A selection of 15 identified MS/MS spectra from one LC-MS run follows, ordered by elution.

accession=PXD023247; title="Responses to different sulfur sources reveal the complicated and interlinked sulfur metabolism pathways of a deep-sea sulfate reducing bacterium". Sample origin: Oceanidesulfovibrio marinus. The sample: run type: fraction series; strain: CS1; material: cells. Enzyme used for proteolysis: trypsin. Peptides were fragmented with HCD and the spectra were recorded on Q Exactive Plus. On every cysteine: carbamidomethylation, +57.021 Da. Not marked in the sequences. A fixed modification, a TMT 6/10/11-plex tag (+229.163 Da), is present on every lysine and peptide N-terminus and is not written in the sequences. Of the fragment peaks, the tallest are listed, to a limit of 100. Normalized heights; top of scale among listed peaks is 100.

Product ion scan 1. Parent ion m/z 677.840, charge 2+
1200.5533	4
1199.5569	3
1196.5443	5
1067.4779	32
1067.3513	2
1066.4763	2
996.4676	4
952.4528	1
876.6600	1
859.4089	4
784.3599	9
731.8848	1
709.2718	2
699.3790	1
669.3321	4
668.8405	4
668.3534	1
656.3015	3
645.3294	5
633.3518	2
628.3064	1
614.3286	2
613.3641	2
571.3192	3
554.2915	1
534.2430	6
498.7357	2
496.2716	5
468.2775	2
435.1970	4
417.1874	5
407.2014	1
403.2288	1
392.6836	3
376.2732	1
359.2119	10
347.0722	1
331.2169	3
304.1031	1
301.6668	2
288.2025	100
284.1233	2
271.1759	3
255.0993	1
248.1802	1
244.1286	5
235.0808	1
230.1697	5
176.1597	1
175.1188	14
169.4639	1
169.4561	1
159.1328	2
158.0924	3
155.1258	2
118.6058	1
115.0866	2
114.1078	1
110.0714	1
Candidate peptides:
- EHCQPADLR (very high)
Matched intensity: 78%
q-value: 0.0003
Species: Oceanidesulfovibrio marinus
Fragment matches:
110.0714,Imm-H
158.0924,y1-NH3
175.1188,y1
230.1697,intact tag
271.1759,y2-NH3
284.1233,PAD internal
288.2025,y2
331.2169,a1
359.2119,b1
392.6836,b4++
403.2288,y3
468.2775,a2
496.2716,b2
498.7357,y8++
534.2430,b7++
554.2915,y5-NH3
571.3192,y5
628.3064,a3
656.3015,b3
668.8405,p-H2O++
669.3321,p-NH3++
699.3790,y6
784.3599,b4
859.4089,y7
952.4528,b6
996.4676,y8
1067.4779,b7

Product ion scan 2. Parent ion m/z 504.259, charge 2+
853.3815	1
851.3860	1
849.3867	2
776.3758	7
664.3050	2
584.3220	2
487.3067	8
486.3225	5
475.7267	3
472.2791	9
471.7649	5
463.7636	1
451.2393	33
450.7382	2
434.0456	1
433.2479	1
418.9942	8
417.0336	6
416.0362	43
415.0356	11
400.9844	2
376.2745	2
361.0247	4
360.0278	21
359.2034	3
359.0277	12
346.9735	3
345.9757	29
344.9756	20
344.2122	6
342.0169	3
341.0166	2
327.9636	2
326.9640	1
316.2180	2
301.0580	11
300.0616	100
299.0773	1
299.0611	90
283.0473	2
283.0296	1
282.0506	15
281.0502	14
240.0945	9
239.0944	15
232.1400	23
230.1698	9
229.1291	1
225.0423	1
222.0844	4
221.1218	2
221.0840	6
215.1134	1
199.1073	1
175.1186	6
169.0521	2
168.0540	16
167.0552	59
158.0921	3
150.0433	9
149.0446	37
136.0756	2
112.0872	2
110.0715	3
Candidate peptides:
- NPYGDGR (high)
Matched intensity: 9%
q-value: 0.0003
Species: Oceanidesulfovibrio marinus
Fragment matches:
112.0872,Imm-R-NH3
136.0756,Imm-Y
158.0921,y1-NH3
175.1186,y1
215.1134,y2-NH3
230.1698,intact tag
232.1400,y2
316.2180,a1
344.2122,b1
664.3050,y6
776.3758,b5

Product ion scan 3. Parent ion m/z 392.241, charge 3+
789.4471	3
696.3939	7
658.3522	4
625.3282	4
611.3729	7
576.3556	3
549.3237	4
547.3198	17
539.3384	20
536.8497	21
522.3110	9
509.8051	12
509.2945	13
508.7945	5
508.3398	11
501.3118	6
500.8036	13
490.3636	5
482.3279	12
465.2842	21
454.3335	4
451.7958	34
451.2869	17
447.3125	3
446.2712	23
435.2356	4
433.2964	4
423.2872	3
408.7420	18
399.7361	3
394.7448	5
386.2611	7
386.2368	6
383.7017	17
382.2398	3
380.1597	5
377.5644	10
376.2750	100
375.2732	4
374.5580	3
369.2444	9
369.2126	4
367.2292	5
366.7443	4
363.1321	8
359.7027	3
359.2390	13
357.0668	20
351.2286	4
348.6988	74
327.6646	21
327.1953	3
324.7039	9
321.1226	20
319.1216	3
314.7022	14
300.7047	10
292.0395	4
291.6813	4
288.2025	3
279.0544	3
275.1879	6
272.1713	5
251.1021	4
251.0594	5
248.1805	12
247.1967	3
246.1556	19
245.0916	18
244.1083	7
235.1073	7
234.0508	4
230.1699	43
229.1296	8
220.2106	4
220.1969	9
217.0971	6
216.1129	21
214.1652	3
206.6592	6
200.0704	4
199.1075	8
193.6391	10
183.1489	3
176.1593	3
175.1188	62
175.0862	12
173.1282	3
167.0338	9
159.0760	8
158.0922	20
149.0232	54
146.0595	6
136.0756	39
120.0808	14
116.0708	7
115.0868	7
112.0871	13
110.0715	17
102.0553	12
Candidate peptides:
- RLETSLAR (very high)
Matched intensity: 28%
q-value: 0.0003
Species: Oceanidesulfovibrio marinus
Fragment matches:
102.0553,Imm-E
112.0871,Imm-R-NH3
158.0922,y1-NH3
175.1188,y1
193.6391,b1++
229.1296,y2-NH3
230.1699,intact tag
246.1556,y2
314.7022,b3++
359.2390,y3
386.2368,p-H2O+++
399.7361,b5-H2O++
408.7420,b5++
446.2712,y4
465.2842,b6++
482.3279,b2-NH3
500.8036,b7++
547.3198,y5
611.3729,b3-NH3
658.3522,y6-H2O
789.4471,y7

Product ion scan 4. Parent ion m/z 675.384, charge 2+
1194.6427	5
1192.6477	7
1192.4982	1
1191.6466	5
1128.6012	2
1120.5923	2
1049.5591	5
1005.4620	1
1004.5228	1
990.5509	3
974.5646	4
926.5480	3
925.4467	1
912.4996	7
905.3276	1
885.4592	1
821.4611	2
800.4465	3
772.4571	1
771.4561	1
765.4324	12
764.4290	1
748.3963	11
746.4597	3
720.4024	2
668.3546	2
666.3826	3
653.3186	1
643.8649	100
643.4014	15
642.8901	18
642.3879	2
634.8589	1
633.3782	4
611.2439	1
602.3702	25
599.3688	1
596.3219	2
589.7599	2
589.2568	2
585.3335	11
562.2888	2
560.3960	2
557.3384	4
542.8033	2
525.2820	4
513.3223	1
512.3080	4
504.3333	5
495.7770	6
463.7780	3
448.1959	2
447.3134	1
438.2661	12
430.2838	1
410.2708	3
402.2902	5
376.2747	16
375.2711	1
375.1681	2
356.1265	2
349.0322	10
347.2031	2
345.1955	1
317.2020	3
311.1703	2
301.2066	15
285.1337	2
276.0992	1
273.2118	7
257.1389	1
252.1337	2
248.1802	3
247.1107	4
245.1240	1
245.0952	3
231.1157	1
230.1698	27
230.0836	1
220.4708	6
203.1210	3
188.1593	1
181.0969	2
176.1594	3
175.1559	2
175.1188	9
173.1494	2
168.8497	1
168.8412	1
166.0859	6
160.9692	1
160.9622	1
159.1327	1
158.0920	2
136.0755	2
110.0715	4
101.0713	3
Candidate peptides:
- AHFYPEK (very high)
Matched intensity: 35%
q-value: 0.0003
Fragment matches:
110.0715,Imm-H
136.0755,Imm-Y
230.1698,intact tag
273.2118,a1
301.2066,b1
376.2747,y1
410.2708,a2
438.2661,b2
448.1959,HFY internal
525.2820,y6++
557.3384,a3
585.3335,b3
602.3702,y3
666.3826,p-H2O++
720.4024,a4
748.3963,b4
765.4324,y4
912.4996,y5
1049.5591,y6

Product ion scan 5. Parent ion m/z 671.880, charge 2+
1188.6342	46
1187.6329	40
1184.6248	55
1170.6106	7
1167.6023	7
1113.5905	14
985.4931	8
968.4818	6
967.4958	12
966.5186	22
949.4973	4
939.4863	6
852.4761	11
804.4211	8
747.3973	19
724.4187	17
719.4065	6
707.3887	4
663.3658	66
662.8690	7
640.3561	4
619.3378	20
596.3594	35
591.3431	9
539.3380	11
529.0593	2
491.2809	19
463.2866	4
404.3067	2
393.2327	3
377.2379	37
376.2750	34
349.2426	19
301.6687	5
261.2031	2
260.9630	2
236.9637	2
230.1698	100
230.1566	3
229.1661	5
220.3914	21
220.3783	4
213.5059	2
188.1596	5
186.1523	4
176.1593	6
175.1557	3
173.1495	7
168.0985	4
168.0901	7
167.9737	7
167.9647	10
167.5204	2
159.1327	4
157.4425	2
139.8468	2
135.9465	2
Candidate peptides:
- FNQQGYK (very high)
Matched intensity: 58%
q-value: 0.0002
Species: Oceanidesulfovibrio marinus
Fragment matches:
230.1698,intact tag
349.2426,a1
376.2750,y1
377.2379,b1
463.2866,a2
491.2809,b2
539.3380,y2
591.3431,a3
596.3594,y3
619.3378,b3
662.8690,p-H2O++
663.3658,p-NH3++
707.3887,y4-NH3
719.4065,a4
724.4187,y4
747.3973,b4
804.4211,b5
852.4761,y5
949.4973,y6-NH3
966.5186,y6

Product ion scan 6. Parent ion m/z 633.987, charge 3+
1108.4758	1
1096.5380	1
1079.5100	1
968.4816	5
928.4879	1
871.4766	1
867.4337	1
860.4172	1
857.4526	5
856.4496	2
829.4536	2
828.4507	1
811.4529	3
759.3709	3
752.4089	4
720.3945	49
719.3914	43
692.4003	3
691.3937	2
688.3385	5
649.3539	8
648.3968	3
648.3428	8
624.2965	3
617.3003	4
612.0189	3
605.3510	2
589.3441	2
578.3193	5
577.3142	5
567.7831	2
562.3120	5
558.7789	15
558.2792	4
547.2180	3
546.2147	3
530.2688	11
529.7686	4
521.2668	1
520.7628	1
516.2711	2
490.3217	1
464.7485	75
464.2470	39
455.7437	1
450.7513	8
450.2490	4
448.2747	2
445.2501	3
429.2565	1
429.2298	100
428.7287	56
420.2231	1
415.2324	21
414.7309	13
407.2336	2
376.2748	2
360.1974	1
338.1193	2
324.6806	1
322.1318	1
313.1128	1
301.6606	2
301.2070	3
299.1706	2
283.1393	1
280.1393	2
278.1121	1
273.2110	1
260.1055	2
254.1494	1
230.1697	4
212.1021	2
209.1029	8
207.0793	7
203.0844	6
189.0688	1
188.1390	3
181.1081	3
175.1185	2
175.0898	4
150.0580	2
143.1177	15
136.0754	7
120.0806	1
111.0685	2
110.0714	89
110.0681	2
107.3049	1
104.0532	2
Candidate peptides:
- LFSAYNDTAAGDAAQR (high)
Matched intensity: 5%
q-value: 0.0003
Fragment matches:
120.0806,Imm-F
136.0754,Imm-Y
175.1185,y1
230.1697,intact tag
445.2501,y4
490.3217,b2
617.3003,y6
648.3968,b4
688.3385,y7
759.3709,y8
811.4529,b5
860.4172,y9

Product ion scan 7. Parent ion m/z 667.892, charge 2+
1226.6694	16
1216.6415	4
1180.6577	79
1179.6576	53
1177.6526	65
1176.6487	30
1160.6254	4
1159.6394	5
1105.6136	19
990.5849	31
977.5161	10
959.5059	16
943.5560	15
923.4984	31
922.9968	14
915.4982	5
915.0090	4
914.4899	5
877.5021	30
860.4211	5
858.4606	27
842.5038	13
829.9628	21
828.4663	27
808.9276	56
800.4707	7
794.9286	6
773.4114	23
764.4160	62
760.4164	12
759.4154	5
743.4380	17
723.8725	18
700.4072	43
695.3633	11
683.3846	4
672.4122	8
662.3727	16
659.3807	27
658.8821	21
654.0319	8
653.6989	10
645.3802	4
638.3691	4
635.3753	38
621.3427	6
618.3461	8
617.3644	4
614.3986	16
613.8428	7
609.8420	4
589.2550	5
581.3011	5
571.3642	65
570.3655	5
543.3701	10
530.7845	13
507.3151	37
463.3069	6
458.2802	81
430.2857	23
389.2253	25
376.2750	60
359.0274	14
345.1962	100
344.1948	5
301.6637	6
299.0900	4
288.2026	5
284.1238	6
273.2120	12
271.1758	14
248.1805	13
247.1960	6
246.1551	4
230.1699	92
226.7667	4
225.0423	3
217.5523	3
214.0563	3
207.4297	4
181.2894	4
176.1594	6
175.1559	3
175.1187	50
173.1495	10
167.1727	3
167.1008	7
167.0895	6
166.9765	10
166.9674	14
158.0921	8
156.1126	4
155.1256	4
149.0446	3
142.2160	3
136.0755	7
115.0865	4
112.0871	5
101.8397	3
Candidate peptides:
- DLIEQMK (very high)
Matched intensity: 45%
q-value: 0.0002
Fragment matches:
230.1699,intact tag
345.1962,b1
376.2750,y1
430.2857,a2
458.2802,b2
507.3151,y2
543.3701,a3
571.3642,b3
617.3644,y3-H2O
618.3461,y3-NH3
635.3753,y3
658.8821,p-H2O++
659.3807,p-NH3++
672.4122,a4
700.4072,b4
764.4160,y4
800.4707,a5
828.4663,b5
877.5021,y5
959.5059,b6
990.5849,y6
Probably co-isolated: DIYRPGETVEGVAVLR (3+, m/z 668.38): y1 175.1187, y2 288.2026, y6 614.3986, b3 621.3427, y7 743.4380, y8 842.5038, y9 943.5560, y12 1226.6694

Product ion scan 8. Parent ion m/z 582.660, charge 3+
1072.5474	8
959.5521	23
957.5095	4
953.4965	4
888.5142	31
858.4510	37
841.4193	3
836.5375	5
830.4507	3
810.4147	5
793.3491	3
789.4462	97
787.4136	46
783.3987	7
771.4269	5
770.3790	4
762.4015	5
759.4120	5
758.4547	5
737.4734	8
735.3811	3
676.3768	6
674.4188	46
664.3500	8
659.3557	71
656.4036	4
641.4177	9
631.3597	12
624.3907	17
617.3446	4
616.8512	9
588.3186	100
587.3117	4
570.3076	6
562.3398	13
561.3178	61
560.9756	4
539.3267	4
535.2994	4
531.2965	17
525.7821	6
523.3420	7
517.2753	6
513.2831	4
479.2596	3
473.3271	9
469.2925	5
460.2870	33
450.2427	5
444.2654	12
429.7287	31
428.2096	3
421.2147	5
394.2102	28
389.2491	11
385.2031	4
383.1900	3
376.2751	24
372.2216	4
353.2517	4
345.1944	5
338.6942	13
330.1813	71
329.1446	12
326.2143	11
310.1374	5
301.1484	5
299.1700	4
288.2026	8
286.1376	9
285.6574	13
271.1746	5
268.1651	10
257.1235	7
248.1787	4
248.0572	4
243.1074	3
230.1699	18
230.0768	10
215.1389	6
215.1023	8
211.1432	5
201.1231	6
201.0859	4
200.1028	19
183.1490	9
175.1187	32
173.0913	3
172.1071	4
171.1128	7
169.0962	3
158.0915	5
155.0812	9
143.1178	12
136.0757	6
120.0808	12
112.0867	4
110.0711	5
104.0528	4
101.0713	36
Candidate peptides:
- DVSGAQAVDLTATLR (very high)
Matched intensity: 58%
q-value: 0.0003
Fragment matches:
101.0713,Imm-Q
112.0867,Imm-R-NH3
143.1178,AV-CO internal
155.0812,TA-H2O internal
158.0915,y1-NH3
171.1128,AV internal
172.1071,AQ-CO internal
173.0913,TA internal
175.1187,y1
200.1028,AQ internal
215.1023,VD internal
215.1389,LT internal
230.1699,intact tag
257.1235,GAQ internal
271.1746,y2-NH3
286.1376,AVD internal
288.2026,y2
299.1700,QAV internal
345.1944,b1
372.2216,y3-NH3
389.2491,y3
444.2654,b2
460.2870,y4
513.2831,b3-H2O
531.2965,b3
535.2994,y10-H2O++
570.3076,b4-H2O
588.3186,b4
631.3597,a5
656.4036,y6-H2O
659.3557,b5
674.4188,y6
787.4136,b6
789.4462,y7
830.4507,a7
841.4193,b7-NH3
858.4510,b7
888.5142,y8
959.5521,y9
1072.5474,b9

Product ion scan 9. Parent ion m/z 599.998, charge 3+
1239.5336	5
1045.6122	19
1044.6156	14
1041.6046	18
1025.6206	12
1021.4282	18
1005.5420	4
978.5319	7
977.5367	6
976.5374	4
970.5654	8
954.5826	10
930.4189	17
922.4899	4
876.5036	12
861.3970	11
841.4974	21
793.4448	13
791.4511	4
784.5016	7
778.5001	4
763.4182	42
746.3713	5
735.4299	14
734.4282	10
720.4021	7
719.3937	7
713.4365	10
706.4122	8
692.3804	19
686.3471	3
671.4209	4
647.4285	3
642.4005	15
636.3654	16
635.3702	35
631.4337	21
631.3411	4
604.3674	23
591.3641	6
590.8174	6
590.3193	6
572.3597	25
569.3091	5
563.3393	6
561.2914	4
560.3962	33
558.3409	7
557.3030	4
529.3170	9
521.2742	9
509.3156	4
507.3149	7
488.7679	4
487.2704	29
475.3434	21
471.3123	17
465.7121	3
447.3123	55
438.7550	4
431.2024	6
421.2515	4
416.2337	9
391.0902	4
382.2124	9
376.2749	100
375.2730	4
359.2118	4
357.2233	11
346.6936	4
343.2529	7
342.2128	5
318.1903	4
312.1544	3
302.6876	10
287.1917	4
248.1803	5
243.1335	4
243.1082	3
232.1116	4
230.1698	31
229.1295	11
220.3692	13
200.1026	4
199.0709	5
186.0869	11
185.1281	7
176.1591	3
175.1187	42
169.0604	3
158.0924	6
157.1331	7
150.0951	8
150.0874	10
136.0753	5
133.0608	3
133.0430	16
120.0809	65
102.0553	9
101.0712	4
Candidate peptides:
- AYVEAIESACVK (very high)
Matched intensity: 27%
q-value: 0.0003
Species: Oceanidesulfovibrio marinus
Fragment matches:
102.0553,Imm-E
133.0430,Imm-C(cam)
136.0753,Imm-Y
230.1698,intact tag
318.1903,y3++
376.2749,y1
475.3434,y2
563.3393,b3
635.3702,y3
692.3804,b4
706.4122,y4
763.4182,b5
793.4448,y5
876.5036,b6
922.4899,y6
1005.5420,b7
Probably co-isolated: LQCDDCFALAK (3+, m/z 600.31): y2 447.3123, b2 471.3123, y3 560.3962, b3 631.3411, y4 631.4337, b4 746.3713, y5 778.5001, b5 861.3970, b6 1021.4282, b8 1239.5336

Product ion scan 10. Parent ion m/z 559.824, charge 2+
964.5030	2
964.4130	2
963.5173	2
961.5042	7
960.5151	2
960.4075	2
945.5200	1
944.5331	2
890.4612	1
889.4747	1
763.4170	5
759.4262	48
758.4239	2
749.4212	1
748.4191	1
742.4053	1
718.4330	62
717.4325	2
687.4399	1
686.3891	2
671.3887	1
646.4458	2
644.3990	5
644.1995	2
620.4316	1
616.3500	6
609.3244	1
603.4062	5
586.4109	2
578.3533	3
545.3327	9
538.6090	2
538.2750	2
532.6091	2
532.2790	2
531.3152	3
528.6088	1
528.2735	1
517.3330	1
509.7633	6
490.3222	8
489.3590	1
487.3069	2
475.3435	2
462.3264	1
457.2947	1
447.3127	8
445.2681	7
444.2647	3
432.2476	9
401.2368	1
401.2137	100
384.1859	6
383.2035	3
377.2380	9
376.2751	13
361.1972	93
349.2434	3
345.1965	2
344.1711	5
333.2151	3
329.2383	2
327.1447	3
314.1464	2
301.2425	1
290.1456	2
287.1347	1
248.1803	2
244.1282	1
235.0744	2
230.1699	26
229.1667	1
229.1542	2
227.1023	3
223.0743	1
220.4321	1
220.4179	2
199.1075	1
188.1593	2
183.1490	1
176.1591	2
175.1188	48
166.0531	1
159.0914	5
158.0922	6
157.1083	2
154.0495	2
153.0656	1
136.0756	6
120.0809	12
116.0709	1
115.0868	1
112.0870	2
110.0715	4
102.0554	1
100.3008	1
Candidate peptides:
- FLLDPER (high)
Matched intensity: 48%
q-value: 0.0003
Species: Oceanidesulfovibrio marinus
Fragment matches:
102.0554,Imm-E
112.0870,Imm-R-NH3
120.0809,Imm-F
157.1083,y1-H2O
158.0922,y1-NH3
175.1188,y1
199.1075,PE-CO internal
227.1023,PE internal
230.1699,intact tag
287.1347,y2-NH3
349.2434,a1
377.2380,b1
383.2035,y3-H2O
384.1859,y3-NH3
401.2137,y3
462.3264,a2
490.3222,b2
603.4062,b3
718.4330,b4
742.4053,y6
944.5331,b6

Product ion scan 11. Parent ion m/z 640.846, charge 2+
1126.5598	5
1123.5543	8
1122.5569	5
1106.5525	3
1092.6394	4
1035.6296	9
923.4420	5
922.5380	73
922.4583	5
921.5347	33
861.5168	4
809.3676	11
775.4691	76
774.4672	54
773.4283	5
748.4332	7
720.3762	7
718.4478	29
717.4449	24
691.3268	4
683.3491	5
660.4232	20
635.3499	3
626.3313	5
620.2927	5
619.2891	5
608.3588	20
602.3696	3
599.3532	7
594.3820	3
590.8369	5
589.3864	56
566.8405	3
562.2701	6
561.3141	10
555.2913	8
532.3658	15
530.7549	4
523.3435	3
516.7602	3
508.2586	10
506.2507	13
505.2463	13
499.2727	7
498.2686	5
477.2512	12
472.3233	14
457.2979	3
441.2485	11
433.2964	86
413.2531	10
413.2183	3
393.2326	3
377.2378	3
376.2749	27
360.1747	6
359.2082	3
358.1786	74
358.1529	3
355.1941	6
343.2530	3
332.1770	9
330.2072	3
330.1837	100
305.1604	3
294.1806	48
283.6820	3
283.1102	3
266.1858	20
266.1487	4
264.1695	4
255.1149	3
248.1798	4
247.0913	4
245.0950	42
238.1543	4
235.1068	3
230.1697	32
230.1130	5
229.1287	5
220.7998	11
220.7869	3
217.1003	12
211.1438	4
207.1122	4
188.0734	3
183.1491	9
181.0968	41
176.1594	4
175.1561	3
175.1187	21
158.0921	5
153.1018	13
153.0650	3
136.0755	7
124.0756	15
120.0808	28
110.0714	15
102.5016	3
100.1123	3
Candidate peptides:
- YDWDLIAR (high)
Matched intensity: 12%
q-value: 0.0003
Species: Oceanidesulfovibrio marinus
Fragment matches:
136.0755,Imm-Y
158.0921,y1-NH3
175.1187,y1
229.1287,y2-NH3
230.1697,intact tag
294.1806,y5++
393.2326,b1
472.3233,y4
508.2586,b2
773.4283,y6
809.3676,b4
922.4583,b5

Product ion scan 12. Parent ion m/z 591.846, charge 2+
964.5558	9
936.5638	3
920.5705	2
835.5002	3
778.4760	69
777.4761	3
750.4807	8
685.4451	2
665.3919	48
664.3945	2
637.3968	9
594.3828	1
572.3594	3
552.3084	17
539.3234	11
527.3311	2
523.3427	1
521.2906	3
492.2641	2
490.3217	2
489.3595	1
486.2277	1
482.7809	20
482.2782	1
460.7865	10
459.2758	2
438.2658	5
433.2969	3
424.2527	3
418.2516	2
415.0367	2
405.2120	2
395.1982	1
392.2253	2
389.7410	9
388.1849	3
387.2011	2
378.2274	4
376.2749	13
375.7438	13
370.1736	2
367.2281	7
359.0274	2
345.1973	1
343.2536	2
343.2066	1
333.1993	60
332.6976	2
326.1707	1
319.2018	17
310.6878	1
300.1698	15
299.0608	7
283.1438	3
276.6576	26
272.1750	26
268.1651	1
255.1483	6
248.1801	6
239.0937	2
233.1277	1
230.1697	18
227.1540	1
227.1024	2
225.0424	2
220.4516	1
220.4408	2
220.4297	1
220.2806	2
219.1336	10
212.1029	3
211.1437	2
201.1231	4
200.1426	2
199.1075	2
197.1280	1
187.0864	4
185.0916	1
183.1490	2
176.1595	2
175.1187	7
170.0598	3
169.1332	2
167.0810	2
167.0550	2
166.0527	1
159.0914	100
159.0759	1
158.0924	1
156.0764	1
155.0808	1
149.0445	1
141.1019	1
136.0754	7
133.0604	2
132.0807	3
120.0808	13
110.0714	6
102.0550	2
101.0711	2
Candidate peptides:
- HANLIWLS (very high)
Matched intensity: 64%
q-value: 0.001
Fragment matches:
110.0714,Imm-H
159.0914,Imm-W
201.1231,y2-H2O
219.1336,y2
230.1697,intact tag
272.1750,IW-CO internal
300.1698,IW internal
333.1993,b4++
367.2281,b1
387.2011,y3-H2O
389.7410,b5++
405.2120,y3
438.2658,b2
482.7809,b6++
539.3234,b7++
552.3084,b3
637.3968,a4
665.3919,b4
750.4807,a5
778.4760,b5
936.5638,a6
964.5558,b6

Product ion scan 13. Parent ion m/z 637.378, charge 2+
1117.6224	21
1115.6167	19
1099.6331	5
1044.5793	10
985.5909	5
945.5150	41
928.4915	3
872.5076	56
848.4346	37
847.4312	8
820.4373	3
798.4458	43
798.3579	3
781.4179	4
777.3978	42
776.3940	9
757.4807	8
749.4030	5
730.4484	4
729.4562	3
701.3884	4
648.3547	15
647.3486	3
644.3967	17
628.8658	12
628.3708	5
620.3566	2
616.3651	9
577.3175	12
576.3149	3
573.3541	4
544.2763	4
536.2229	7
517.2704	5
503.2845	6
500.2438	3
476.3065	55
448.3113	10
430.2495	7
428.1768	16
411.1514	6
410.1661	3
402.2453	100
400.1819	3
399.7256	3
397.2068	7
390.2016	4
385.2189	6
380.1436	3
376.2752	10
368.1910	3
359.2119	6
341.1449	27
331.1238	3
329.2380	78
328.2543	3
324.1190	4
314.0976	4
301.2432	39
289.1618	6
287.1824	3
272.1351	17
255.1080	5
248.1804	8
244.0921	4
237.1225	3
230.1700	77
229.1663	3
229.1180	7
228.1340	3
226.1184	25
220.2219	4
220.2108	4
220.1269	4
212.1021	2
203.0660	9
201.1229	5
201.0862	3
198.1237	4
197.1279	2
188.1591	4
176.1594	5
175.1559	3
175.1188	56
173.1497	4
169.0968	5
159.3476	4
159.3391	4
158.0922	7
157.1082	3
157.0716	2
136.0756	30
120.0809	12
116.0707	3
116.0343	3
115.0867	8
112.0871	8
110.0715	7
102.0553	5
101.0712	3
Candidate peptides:
- VFPAIDINR (very high)
Matched intensity: 59%
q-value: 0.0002
Species: Oceanidesulfovibrio marinus
Fragment matches:
112.0871,Imm-R-NH3
120.0809,Imm-F
157.1082,y1-H2O
158.0922,y1-NH3
169.0968,PA internal
175.1188,y1
201.1229,ID-CO internal
228.1340,IN internal
229.1180,ID internal
230.1700,intact tag
272.1351,y2-NH3
289.1618,y2
301.2432,a1
329.2380,b1
385.2189,y3-NH3
397.2068,PAID internal
399.7256,y7++
402.2453,y3
448.3113,a2
476.3065,b2
500.2438,y4-NH3
517.2704,y4
573.3541,b3
628.3708,p-H2O++
628.8658,p-NH3++
644.3967,b4
701.3884,y6
757.4807,b5
781.4179,y7-NH3
798.4458,y7
872.5076,b6
928.4915,y8-NH3
945.5150,y8
985.5909,b7
1099.6331,b8
Probably co-isolated: CLIITYDYVSNCR (3+, m/z 635.98): b2 503.2845, y4 536.2229, b3 616.3651, b4 729.4562, y6 798.3579

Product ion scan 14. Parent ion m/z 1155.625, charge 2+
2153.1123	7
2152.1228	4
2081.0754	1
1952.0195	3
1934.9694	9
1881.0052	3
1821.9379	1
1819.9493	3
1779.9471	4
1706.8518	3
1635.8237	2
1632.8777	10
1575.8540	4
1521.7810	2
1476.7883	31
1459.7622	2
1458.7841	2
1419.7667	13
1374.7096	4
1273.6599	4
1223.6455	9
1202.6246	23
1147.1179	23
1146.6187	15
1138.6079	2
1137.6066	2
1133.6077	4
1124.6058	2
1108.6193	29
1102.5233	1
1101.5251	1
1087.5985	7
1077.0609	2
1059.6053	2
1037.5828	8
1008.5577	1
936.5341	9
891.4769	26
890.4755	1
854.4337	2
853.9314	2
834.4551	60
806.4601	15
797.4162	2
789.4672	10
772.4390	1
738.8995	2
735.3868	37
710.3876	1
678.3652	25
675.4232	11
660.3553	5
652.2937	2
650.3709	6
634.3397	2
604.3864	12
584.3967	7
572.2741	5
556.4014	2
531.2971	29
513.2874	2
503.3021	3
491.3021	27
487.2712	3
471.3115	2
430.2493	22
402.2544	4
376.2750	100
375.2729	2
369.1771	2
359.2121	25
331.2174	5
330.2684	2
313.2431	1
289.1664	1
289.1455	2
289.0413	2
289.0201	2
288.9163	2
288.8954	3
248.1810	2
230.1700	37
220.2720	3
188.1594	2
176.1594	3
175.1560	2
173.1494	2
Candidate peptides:
- EATFGVGPVDATFNAIDK (very high)
Matched intensity: 89%
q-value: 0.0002
Species: Oceanidesulfovibrio marinus
Fragment matches:
230.1700,intact tag
331.2174,a1
359.2121,b1
369.1771,GPVD internal
376.2750,y1
402.2544,a2
430.2493,b2
491.3021,y2
503.3021,a3
513.2874,b3-H2O
531.2971,b3
604.3864,y3
650.3709,a4
660.3553,b4-H2O
675.4232,y4
678.3652,b4
710.3876,y11++
735.3868,b5
738.8995,y12++
772.4390,y5-NH3
789.4672,y5
806.4601,a6
834.4551,b6
890.4755,y15++
891.4769,b7
936.5341,y6
1037.5828,y7
1059.6053,a9
1087.5985,b9
1108.6193,y8
1146.6187,p-H2O++
1147.1179,p-NH3++
1202.6246,b10
1223.6455,y9
1273.6599,b11
1374.7096,b12
1419.7667,y11
1458.7841,y12-H2O
1459.7622,y12-NH3
1476.7883,y12
1521.7810,b13
1575.8540,y13
1632.8777,y14
1635.8237,b14
1706.8518,b15
1779.9471,y15
1819.9493,b16
1881.0052,y16
1934.9694,b17
1952.0195,y17

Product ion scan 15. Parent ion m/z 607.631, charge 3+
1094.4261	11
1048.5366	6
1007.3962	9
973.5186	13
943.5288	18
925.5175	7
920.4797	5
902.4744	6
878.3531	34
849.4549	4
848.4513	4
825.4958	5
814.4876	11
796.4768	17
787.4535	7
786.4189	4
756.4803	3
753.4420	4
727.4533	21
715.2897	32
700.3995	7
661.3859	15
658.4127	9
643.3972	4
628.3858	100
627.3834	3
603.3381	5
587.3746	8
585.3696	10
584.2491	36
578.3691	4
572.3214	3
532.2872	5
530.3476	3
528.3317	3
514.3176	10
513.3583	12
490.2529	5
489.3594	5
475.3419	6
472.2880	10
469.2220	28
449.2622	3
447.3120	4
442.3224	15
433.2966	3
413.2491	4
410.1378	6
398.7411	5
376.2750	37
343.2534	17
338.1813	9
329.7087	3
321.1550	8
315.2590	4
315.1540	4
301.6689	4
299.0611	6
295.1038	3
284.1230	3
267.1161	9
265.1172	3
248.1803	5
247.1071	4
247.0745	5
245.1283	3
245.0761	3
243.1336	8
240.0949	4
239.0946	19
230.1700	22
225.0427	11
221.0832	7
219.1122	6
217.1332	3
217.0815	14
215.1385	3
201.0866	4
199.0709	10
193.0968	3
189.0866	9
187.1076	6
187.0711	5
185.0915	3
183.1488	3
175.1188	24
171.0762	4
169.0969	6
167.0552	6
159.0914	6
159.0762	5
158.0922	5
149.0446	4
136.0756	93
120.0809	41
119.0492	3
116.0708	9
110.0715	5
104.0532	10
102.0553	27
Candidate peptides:
- LVADVSEYMDMYR (very high)
Matched intensity: 59%
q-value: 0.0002
Fragment matches:
102.0553,Imm-E
104.0532,Imm-M
136.0756,Imm-Y
158.0922,y1-NH3
159.0762,AD-CO internal
169.0969,VS-H2O internal
175.1188,y1
187.0711,AD internal
187.1076,VS internal
189.0866,SE-CO internal
199.0709,SE-H2O internal
217.0815,SE internal
230.1700,intact tag
247.0745,MD internal
315.2590,a1
321.1550,y2-NH3
338.1813,y2
343.2534,b1
410.1378,YMD internal
442.3224,b2
469.2220,y3
513.3583,b3
584.2491,y4
628.3858,b4
715.2897,y5
727.4533,b5
796.4768,b6-H2O
814.4876,b6
878.3531,y6
925.5175,b7-H2O
943.5288,b7
1007.3962,y7
1094.4261,y8